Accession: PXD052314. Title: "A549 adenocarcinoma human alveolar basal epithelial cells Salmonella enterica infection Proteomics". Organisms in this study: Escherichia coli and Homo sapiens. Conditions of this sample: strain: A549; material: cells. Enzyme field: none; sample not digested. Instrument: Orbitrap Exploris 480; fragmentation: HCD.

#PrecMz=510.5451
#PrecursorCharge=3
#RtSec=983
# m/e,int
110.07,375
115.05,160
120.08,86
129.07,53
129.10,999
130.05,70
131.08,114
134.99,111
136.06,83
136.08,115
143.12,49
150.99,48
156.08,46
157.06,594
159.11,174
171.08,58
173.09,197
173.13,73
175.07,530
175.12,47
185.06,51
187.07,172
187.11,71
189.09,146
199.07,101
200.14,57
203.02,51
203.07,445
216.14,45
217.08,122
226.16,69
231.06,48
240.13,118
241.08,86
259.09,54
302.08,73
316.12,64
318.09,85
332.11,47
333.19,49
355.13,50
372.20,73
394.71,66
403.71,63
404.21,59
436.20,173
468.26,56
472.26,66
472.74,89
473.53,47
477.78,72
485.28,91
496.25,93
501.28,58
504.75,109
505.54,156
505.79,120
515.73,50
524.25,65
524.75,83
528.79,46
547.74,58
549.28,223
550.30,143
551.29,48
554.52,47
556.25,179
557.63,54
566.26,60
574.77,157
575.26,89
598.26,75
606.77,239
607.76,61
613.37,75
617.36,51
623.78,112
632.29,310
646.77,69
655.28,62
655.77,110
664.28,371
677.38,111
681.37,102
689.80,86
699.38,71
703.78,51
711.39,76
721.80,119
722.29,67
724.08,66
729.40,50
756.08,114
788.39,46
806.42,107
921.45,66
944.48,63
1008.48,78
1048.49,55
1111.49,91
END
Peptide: SDDTCSDEKIRM(ox)N
Chance of being right: 0.99
Calculated monoisotopic mass: 1528.6134 Da
Explained intensity: 40%
Backbone bonds with an ion: 10 of 12
From protein: Transitional endoplasmic reticulum ATPase (VCP, P55072)
Position in protein: 73-85
Stretches of unproven order: R11-N13
Fragment ions:
y1-H2O	115.05
a2	175.07
b2-H2O	185.06
b2	203.07
b3	318.09
DDT internal	332.11
y3-CH4SO	372.20
y6-H2O^2	394.71
y6^2	403.71
y3	436.20
y8-CH4SO^2	472.74
y4-CH4SO	485.28
y8^2	504.75
y9-CH4SO^2	524.25
y9-NH3^2	547.74
y4	549.28
y9^2	556.25
y10-CH4SO^2	574.77
y10-NH3^2	598.26
y10^2	606.77
y5-CH4SO	613.37
y11-CH4SO^2	632.29
y11-H2O^2	655.28
y11-NH3^2	655.77
y11^2	664.28
y5	677.38
y12-CH4SO^2	689.80
y12^2	721.80
y6	806.42
y7	921.45
y8-CH4SO	944.48
y8	1008.48
y9	1111.49